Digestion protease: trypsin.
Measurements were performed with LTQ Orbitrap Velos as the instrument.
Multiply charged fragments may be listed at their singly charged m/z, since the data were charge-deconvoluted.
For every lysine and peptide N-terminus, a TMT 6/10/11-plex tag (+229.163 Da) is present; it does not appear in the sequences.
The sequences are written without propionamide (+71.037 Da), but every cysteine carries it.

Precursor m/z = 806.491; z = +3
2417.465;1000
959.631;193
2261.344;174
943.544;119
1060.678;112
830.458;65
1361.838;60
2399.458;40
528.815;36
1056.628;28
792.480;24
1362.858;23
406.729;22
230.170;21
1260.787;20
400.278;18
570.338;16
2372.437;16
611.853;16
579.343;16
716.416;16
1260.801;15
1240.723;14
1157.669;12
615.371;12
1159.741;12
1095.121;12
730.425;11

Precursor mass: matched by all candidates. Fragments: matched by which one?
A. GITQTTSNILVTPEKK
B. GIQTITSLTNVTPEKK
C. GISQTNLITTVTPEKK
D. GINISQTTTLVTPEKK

Pick C, GISQTNLITTVTPEKK. b and y ions that find a matching peak: 5 for A, 4 for B, 12 for C and 5 for D.

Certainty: 0.99
Matched peaks:
* 959.631 = y4
* 1060.678 = y5
* 1159.741 = y6
* 1260.787 = y7
* 1361.838 = y8
* 400.278 = b2
* 615.371 = b4
* 716.416 = b5
* 830.458 = b6
* 943.544 = b7
* 1056.628 = b8
* 1157.669 = b9
* 1240.723 = b10-H2O
* 2417.465 = p
* 230.170 = tag ion